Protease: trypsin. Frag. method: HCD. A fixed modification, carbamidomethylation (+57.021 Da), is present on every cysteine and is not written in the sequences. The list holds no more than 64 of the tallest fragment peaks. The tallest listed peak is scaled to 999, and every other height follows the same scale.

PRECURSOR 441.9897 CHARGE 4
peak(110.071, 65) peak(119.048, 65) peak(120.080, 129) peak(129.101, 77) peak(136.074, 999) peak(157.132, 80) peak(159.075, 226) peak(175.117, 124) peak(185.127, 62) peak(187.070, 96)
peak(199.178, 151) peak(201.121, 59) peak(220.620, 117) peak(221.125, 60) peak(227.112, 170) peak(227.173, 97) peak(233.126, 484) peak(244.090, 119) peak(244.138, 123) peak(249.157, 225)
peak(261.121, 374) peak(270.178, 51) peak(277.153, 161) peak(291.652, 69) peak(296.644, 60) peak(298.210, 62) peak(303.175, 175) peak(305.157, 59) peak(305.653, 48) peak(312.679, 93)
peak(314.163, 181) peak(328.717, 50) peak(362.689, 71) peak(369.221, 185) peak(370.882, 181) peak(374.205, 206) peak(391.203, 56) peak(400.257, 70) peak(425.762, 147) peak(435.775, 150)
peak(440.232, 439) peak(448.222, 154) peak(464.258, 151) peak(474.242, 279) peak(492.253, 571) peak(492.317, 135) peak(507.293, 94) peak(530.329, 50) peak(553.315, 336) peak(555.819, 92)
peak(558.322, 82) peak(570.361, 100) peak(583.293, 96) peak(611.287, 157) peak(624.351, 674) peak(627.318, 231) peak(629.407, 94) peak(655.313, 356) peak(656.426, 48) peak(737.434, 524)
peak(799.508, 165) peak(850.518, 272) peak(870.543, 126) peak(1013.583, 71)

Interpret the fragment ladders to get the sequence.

In neutral form, the 4+ precursor at m/z 441.9897 has a mass of 1763.930 Da.

From the C-terminus, the y series, with water plus one proton (19.018) as its origin:
y1 175.117: +156.099 = R
y2 303.175: +128.058 = Q
y3 440.232: +137.057 = H
y4 553.315: +113.083 = L/I
y5 624.351: +71.036 = A
y6 737.434: +113.083 = L/I
y7 850.518: +113.084 = L/I
y8 1013.583: +163.065 = Y
Difference between MH+ and the last y ion: 751.35 = a gap (residues unknown)

b-ion series, N-terminus onward, starting at 1.007 (a proton):
b2 244.138: +243.131 = maybe D + K, or R + S; order not shown
b3 391.203: +147.065 = F
b4 492.253: +101.050 = T
b5 655.313: +163.060 = Y

Given the precursor mass, the b ion at 655.313 and the y ion at 1013.583 break bonds that are 97.05 apart: P

Putting the steps together: [243.131]FTYPYLLALHQR. This is not a full sequence. Mass does not tell L from I, so L stands for either.

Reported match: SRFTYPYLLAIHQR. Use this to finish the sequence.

SR accounts for the 243.131 gap (calc. 243.133).
The peptide's calculated mass is 1763.947 Da.

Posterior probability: 0.99
What each peak is:
110.07: Imm-H
120.08: Imm-F
136.07: Imm-Y
157.13: int(LA-CO)
175.12: y1
185.13: int(LA)
199.18: int(LL-CO)
220.62: y3++
227.11: b2-NH3
227.17: int(LL)
233.13: int(YP-CO)
244.14: b2
249.16: int(YL-CO)
261.12: int(YP)
277.15: int(YL)
298.21: int(LLA)
303.18: y2
312.68: y5++
369.22: y6++
370.88: y9+++
374.21: int(PYL)
391.20: b3
425.76: y7++
440.23: y3
464.26: a4
474.24: b4-H2O
492.25: b4
507.29: y8++
553.32: y4
555.82: y9++
558.32: int(PYLLA)
624.35: y5
627.32: a5
655.31: b5
737.43: y6
850.52: y7
1013.58: y8